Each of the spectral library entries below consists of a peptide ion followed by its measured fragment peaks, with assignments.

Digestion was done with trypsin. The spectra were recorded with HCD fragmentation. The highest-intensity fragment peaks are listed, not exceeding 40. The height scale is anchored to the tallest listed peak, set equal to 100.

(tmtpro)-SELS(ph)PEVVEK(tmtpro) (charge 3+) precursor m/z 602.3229
574.385(100)
392.244(47) "b1"
465.246(47)
451.317(39) "y1"
580.359(37) "y2"
427.296(34)
679.427(30) "y3"
386.728(25)
703.391(22) "b4-H3PO4"
400.725(21)
305.212(16) "whole tag"
514.780(13)
929.485(13) "b6-H3PO4"
451.248(11)
489.296(9)
230.168(9)
500.782(8)
778.494(8) "y4"
227.101(7)
1107.468(7)
521.286(7) "b2"
562.348(7) "y2-H2O"
323.223(6)
471.285(6)
459.285(6)
333.207(6)
1027.462(5) "b6"
634.370(5) "b3"
1022.378(5)
810.337(5)
879.453(4)
110.070(4)
553.341(4)
1028.553(4) "b7-H3PO4"
388.285(4)
248.192(4)
175.118(4)
374.234(4)
491.777(4)
434.254(3)
P(correct): 0.99

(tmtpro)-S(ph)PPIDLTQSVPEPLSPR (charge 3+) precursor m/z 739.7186
795.431(100) "y7"
569.337(31) "y5"
398.727(29)
894.424(27) "b5"
374.234(23)
451.317(20)
691.416(14)
982.534(14) "y9 iso1"
779.398(13) "b4"
981.530(12) "y9"
299.133(12)
1007.506(10) "b6"
227.101(9) "PE internal"
305.212(9) "whole tag"
222.149(8)
198.086(8)
1090.543(7) "b7-H2O"
272.170(7) "y2"
199.106(7) "PE-CO internal"
894.496(7) "y8"
681.421(7) "b4-H3PO4"
312.153(6)
554.782(6)
230.112(6) "TQ internal"
689.375(6)
285.173(5) "y5++"
909.531(5) "b6-H3PO4"
690.919(5)
653.823(5)
1110.593(5) "y10 iso1"
175.118(5) "y1"
1109.586(5) "y10"
230.169(4)
472.209(4) "b1"
398.219(4) "y7++"
359.202(4) "y3"
545.777(4)
471.285(4) "b2-H3PO4"
333.661(4)
496.787(4)
P(correct): 0.99